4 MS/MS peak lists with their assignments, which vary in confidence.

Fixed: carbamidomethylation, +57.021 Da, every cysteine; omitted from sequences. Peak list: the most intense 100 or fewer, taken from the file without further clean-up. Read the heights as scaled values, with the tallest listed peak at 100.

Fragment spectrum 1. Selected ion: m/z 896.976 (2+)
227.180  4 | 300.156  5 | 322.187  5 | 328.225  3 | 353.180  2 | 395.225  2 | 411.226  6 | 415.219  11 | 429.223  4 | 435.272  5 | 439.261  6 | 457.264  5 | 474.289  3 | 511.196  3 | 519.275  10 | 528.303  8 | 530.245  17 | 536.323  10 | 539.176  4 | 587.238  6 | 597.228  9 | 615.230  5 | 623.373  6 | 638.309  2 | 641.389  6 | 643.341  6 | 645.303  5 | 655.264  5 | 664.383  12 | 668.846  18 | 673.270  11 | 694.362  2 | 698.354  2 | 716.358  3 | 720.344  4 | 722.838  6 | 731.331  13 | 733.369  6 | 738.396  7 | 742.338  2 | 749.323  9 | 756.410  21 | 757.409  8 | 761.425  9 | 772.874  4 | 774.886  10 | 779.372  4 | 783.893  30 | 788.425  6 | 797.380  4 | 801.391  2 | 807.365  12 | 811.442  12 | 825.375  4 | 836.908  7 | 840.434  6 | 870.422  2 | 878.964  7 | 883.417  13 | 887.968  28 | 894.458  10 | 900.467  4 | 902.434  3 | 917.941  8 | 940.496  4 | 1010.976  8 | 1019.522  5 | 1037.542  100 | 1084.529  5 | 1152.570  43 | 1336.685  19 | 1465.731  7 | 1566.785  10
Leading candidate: LLTEK(prop)DPEFQTLFR
Est. probability: 0.90
Close rivals: n/a
Mods: propionylation on K5
Elemental formula: C83H129N19O25
Measured neutral mass: 1791.937 Da
Peaks accounted for: 300.156 int(K(prop)D) | 322.187 y2 | 328.225 b3 | 415.219 int(TEK(prop)) | 435.272 y3 | 439.261 b4-H2O | 457.264 b4 | 519.275 y8(2+) | 528.303 int(LTEK(prop)) | 530.245 int(TEK(prop)D) | 536.323 y4 | 623.373 b5-H2O | 641.389 b5 | 664.383 y5 | 668.846 y10(2+) | 716.358 int(PEFQTL) | 733.369 y11(2+) | 738.396 b6-H2O | 756.410 b6 | 757.409 b6 13C | 774.886 y12-H2O(2+) | 783.893 y12(2+) | 811.442 y6 | 840.434 y13(2+) | 887.968 p-H2O(2+) | 940.496 y7 | 1019.522 y8-H2O | 1037.542 y8 | 1152.570 y9 | 1336.685 y10 | 1465.731 y11 | 1566.785 y12

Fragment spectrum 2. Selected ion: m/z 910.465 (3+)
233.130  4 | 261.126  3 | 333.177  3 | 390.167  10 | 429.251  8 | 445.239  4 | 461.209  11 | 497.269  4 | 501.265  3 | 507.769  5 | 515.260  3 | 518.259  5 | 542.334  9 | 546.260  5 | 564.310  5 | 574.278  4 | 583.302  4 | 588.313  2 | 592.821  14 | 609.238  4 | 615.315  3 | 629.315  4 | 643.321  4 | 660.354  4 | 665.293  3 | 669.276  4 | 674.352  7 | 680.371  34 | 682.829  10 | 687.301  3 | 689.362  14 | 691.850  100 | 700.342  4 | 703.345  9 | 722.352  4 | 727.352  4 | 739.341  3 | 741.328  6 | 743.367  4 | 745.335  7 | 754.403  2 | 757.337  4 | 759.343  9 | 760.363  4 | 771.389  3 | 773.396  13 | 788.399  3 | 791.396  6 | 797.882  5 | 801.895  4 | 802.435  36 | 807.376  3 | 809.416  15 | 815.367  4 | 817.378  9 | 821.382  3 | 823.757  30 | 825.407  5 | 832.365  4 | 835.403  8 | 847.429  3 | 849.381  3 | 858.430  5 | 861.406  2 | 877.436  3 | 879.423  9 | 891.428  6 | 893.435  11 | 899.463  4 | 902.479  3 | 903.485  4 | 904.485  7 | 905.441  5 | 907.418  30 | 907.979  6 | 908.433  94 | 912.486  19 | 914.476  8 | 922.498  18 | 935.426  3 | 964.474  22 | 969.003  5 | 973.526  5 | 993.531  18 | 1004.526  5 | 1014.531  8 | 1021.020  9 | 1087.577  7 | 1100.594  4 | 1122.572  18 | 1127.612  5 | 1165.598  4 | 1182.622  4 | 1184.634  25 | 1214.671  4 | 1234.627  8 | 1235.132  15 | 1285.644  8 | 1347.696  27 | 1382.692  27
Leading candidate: PYPFK(prop)LPDLGYPYEALEPHIDAK
Est. probability: 0.80
Close rivals: n/a
Measured neutral mass: 2728.373 Da
Peaks accounted for: 233.130 a2 | 261.126 b2 | 333.177 y3 | 390.167 int(PYE) | 429.251 int(PFK(prop)) | 497.269 y9(2+) | 507.769 b8(2+) | 542.334 int(PFK(prop)L) | 564.310 b9(2+) | 592.821 b10(2+) | 643.321 y11(2+) | 674.352 b11(2+) | 680.371 y6 | 689.362 b5 | 691.850 y12(2+) | 773.396 y13(2+) | 791.396 y7-H2O | 801.895 y14(2+) | 802.435 b6 | 809.416 y7 | 823.757 y21(3+) | 858.430 y15(2+) | 904.485 y8-H2O | 907.418 y16-NH3(2+) | 922.498 y8 | 964.474 y17(2+) | 993.531 y9 | 1014.531 b8 | 1021.020 y18(2+) | 1122.572 y10 | 1127.612 b9 | 1184.634 b10 | 1235.132 y21(2+) | 1285.644 y11 | 1347.696 b11 | 1382.692 y12

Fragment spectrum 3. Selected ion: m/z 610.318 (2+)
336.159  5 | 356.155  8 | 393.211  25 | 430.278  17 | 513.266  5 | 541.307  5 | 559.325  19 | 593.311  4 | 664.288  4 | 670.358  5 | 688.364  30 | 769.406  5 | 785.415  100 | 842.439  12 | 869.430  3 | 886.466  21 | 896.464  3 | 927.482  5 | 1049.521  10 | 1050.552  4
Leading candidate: VAYTPEEAK(prop)R
Est. probability: 0.90
Close rivals: n/a
Mods: propionylation on K9
Elemental formula: C54H86N14O18
Measured neutral mass: 1218.621 Da
Peaks accounted for: 393.211 y6(2+) | 430.278 y3 | 541.307 y4-H2O | 559.325 y4 | 670.358 y5-H2O | 688.364 y5 | 785.415 y6 | 869.430 y7-NH3 | 886.466 y7 | 1049.521 y8

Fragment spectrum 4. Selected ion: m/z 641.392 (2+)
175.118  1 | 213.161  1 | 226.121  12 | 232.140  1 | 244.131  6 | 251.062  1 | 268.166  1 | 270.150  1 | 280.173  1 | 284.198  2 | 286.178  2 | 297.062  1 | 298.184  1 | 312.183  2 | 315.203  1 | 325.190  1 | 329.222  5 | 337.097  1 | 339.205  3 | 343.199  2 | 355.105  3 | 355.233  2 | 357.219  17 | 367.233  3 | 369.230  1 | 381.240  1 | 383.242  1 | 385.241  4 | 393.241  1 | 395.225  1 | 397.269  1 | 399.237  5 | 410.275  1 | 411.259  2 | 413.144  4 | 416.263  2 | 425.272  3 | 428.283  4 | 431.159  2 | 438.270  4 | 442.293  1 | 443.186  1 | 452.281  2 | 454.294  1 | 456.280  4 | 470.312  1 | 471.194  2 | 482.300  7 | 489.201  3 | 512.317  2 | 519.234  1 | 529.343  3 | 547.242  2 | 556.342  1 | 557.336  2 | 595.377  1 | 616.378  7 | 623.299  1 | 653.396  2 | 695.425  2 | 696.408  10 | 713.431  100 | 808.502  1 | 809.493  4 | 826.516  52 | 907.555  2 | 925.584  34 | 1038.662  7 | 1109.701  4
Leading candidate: ATALVLPSLK(prop)GR
Est. probability: 0.90
Close rivals: n/a
Mods: propionylation on K10
Elemental formula: C58H104N16O16
Measured neutral mass: 1280.769 Da
Peaks accounted for: 175.118 y1 | 213.161 int(LV) | 226.121 b3-H2O | 232.140 y2 | 244.131 b3 | 268.166 int(TAL-H2O) | 284.198 int(ALV) | 286.178 int(TAL) | 339.205 b4-H2O | 355.233 int(LK(prop)G) | 357.219 b4 | 399.237 y3-NH3 | 411.259 int(LPSL) | 416.263 y3 | 438.270 b5-H2O | 454.294 y8-H2O(2+) | 456.280 b5 | 482.300 int(PSLK(prop)) | 512.317 y4-NH3 | 529.343 y4 | 616.378 y5 | 695.425 y6-H2O | 696.408 y6-NH3 | 713.431 y6 | 808.502 y7-H2O | 809.493 y7-NH3 | 826.516 y7 | 907.555 y8-H2O | 925.584 y8 | 1038.662 y9 | 1109.701 y10

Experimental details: Enzymatic digestion was performed using trypsin.